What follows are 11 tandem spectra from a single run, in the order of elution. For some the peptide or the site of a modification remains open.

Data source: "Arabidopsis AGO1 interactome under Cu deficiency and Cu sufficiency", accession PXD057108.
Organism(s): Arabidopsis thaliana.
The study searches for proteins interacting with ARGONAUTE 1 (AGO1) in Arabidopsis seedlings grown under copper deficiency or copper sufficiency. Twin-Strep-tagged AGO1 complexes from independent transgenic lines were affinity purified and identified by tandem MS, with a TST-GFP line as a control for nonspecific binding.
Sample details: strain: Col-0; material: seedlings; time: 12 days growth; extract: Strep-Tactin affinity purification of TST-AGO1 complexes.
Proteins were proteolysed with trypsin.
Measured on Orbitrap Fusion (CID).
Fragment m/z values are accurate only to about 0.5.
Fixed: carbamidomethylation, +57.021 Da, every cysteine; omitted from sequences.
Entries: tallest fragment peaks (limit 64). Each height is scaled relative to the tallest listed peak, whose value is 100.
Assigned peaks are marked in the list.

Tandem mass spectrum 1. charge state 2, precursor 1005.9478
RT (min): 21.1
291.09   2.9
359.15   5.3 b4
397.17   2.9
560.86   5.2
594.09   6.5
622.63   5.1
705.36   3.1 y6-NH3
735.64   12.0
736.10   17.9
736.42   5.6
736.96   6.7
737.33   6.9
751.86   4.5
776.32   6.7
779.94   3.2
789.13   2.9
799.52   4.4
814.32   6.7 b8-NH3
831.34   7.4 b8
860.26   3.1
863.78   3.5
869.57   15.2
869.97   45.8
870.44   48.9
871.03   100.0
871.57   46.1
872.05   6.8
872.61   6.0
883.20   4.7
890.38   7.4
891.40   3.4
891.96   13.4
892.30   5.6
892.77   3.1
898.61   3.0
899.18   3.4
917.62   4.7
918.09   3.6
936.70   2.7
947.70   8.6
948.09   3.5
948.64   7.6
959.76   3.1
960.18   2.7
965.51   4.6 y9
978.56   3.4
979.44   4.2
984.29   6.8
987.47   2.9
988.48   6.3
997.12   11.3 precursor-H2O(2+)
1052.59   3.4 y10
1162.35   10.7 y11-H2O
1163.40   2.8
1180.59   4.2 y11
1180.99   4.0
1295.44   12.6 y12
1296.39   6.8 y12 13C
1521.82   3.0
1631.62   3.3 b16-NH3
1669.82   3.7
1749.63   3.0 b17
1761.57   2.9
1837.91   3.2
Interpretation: TLSGNDKDQSGGEEETTSR 0.90
Share of listed intensity explained: 14%; Bonds covered: 6 of 18

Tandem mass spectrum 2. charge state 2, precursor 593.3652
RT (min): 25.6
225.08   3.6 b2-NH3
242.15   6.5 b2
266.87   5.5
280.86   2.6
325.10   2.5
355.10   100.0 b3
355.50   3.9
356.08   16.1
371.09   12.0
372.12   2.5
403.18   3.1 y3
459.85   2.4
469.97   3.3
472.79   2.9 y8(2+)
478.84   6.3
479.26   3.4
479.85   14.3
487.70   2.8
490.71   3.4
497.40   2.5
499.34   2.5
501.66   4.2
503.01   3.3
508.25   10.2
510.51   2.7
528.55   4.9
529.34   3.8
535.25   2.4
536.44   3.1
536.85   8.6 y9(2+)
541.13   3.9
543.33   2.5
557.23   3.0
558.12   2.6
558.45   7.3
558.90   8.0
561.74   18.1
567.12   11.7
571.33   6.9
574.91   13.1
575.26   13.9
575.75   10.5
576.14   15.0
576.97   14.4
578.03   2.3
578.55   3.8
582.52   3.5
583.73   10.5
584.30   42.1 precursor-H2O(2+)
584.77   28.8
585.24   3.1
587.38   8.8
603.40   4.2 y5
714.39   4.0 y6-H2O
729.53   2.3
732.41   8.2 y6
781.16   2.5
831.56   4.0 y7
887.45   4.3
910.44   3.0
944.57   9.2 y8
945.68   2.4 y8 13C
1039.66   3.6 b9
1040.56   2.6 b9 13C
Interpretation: LQLVEAEKKK 0.99
Share of listed intensity explained: 39%; Bonds covered: 7 of 9

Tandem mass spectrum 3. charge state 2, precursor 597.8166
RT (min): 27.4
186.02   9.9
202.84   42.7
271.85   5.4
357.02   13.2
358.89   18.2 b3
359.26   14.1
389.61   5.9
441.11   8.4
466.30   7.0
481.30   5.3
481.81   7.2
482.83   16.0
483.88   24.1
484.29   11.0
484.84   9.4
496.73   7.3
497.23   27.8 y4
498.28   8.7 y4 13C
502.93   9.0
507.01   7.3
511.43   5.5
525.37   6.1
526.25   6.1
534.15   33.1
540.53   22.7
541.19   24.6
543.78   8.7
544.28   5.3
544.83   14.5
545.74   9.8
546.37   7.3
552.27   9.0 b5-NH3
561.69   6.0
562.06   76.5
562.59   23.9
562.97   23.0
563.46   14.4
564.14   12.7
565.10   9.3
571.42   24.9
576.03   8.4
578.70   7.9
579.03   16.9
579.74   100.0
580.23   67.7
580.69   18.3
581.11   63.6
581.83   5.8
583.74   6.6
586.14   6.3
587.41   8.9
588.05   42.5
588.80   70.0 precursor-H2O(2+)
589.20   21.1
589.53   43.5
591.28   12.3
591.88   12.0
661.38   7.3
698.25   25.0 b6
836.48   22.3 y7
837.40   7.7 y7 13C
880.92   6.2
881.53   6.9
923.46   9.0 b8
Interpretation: SRDPLEPQPR 0.80

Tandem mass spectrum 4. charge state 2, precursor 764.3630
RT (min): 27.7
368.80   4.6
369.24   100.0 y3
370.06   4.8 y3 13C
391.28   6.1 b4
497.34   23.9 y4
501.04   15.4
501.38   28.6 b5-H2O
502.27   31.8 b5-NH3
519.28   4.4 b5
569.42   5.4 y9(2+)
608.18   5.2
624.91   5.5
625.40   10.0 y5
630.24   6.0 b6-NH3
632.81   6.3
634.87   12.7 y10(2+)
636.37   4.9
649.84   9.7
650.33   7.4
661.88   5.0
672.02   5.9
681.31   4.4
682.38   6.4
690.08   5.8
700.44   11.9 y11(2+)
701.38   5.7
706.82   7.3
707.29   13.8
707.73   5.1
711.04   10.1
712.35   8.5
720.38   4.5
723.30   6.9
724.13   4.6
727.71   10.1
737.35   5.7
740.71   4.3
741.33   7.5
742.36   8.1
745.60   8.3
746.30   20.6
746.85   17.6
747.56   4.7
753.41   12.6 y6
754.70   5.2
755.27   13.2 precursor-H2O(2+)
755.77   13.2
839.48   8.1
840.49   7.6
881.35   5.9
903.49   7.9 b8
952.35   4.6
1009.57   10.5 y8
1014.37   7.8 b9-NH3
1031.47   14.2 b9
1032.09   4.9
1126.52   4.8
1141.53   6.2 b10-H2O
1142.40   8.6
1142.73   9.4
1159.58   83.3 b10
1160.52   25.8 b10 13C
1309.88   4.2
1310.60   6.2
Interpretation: GAMMQQQQQQPPR 0.99
Share of listed intensity explained: 57%; Bonds covered: 8 of 12

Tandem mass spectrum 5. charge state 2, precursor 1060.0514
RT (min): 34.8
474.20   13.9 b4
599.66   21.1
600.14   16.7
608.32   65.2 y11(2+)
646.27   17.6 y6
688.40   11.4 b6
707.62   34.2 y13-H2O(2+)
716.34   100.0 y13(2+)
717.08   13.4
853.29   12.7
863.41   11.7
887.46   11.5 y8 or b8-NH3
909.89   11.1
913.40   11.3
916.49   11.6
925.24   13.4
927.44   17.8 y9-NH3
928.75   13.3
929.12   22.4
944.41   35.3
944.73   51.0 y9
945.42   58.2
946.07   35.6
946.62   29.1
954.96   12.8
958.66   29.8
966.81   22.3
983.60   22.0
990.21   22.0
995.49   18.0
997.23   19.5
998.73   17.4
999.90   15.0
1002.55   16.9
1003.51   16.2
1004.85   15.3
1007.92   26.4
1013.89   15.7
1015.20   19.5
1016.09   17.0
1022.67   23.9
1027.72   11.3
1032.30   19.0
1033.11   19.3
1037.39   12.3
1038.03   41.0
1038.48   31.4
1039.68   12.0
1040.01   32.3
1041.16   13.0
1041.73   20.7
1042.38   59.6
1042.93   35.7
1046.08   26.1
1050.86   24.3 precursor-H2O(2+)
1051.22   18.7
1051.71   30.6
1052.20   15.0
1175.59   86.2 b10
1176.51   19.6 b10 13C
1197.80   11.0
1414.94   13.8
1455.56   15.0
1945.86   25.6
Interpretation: VFVQVDTDRDGKITGNQAR 0.90
Share of listed intensity explained: 29%; Bonds covered: 5 of 18

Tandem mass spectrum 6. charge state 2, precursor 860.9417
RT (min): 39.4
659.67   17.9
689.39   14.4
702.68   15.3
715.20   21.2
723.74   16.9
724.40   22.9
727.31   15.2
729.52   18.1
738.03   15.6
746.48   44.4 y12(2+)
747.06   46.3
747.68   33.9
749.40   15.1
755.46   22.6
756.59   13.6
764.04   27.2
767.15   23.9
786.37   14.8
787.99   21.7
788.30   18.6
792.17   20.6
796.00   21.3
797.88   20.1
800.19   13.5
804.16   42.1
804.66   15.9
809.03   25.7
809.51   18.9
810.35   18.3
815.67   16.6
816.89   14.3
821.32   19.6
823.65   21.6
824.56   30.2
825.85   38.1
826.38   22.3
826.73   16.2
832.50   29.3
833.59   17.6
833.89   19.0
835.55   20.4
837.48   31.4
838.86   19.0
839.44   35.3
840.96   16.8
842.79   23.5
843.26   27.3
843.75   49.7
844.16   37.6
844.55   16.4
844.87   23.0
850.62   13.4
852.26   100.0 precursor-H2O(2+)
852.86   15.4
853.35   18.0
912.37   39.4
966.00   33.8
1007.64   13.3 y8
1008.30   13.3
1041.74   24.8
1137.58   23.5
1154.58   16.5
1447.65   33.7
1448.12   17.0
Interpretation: TKELLECMGRLDQK 0.90
Share of listed intensity explained: 10%; Bonds covered: 2 of 13

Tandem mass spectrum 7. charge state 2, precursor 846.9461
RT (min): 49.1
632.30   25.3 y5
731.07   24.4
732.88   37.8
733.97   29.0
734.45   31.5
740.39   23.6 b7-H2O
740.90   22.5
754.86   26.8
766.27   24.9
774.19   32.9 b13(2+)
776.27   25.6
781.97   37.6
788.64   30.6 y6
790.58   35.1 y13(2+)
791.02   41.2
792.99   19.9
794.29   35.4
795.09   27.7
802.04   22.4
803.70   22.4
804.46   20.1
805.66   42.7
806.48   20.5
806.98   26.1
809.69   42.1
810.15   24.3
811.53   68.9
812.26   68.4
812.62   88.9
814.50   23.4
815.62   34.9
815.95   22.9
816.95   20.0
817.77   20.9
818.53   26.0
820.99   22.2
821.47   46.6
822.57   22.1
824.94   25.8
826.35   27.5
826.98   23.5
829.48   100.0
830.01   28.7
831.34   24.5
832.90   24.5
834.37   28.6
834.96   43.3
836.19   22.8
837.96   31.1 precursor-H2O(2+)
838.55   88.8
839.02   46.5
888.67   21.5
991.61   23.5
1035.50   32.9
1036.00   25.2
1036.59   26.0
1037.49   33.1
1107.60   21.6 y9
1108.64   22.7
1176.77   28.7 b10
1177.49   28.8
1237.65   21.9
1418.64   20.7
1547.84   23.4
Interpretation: LTIEEATFRDIQEK 0.90
Share of listed intensity explained: 11%; Bonds covered: 6 of 13

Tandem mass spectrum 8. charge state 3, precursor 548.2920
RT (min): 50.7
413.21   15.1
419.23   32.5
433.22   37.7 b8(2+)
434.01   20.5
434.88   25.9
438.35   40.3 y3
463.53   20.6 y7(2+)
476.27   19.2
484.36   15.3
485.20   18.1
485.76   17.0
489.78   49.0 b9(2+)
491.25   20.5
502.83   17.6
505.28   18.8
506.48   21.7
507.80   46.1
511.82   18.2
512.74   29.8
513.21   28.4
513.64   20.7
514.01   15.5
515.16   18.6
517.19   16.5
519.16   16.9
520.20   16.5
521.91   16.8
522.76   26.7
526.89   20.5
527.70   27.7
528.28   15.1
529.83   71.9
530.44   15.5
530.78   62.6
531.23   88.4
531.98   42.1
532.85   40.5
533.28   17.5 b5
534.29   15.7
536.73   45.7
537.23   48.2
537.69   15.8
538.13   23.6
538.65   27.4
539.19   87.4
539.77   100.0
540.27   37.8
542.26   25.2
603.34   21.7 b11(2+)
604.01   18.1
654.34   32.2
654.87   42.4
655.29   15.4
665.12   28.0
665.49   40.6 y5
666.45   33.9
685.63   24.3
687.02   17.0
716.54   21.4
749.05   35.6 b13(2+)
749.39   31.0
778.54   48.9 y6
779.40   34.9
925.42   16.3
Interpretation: AKFGENAFLNIYQK 0.90
Share of listed intensity explained: 16%; Bonds covered: 6 of 13

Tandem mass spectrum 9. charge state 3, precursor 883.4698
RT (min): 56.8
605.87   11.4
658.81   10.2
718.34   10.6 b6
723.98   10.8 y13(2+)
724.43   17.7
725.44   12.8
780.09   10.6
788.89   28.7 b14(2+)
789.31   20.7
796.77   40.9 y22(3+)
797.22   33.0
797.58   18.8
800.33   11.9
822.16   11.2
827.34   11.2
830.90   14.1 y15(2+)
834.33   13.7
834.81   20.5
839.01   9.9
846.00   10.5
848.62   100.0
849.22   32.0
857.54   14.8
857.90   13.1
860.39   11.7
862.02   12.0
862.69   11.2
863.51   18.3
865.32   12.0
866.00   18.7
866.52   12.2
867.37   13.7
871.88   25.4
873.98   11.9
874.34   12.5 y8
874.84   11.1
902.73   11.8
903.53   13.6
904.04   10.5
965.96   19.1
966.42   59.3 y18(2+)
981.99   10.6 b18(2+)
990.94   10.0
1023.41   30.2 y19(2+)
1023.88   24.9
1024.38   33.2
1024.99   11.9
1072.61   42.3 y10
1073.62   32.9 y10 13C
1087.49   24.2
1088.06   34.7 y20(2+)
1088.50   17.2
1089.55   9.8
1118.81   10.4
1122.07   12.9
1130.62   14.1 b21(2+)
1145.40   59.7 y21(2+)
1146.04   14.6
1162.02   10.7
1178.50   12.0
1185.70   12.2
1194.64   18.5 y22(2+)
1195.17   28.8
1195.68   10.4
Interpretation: FLVDKDGNVVDRFAPTTSPLSIEK 0.90
Share of listed intensity explained: 33%; Bonds covered: 11 of 23

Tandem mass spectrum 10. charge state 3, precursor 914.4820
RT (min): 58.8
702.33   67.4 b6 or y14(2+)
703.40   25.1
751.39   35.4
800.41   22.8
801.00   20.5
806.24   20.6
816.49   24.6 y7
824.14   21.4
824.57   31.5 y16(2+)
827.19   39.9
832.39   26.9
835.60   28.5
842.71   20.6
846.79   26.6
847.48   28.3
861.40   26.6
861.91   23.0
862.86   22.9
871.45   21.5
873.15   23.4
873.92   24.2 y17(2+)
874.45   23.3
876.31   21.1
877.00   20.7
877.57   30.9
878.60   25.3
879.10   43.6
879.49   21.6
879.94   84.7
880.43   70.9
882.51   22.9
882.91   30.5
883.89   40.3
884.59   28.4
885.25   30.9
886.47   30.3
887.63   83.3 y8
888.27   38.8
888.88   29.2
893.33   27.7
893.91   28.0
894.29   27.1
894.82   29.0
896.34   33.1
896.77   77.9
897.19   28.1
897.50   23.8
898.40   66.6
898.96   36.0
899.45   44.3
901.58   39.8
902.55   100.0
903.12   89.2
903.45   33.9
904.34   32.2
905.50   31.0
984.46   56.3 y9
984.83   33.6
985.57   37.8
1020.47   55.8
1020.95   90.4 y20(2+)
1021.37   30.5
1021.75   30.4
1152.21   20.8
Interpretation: TKDFPIPPVVFPTSGSSPATANVQQR 0.90
Share of listed intensity explained: 16%; Bonds covered: 6 of 25

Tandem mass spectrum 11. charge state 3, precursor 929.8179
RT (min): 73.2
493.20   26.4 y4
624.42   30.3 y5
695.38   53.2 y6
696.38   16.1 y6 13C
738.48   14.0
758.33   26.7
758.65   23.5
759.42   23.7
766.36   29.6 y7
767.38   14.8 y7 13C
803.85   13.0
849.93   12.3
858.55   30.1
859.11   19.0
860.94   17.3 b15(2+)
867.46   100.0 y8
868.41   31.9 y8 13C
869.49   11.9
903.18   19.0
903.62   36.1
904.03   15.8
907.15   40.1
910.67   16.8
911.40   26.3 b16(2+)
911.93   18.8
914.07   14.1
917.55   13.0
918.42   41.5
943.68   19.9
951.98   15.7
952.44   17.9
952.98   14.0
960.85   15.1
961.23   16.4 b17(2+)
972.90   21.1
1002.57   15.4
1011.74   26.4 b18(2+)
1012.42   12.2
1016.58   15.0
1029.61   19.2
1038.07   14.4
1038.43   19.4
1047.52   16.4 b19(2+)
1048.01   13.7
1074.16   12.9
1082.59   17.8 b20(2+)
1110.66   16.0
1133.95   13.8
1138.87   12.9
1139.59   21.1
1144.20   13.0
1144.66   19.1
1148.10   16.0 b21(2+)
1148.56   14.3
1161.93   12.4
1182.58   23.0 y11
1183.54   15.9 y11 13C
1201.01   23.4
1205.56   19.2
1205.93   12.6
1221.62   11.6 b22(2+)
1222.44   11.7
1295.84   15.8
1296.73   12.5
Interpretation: IRLQSNSYTTNTLLDTVTAAMFQAK 0.99
Share of listed intensity explained: 37%; Bonds covered: 9 of 24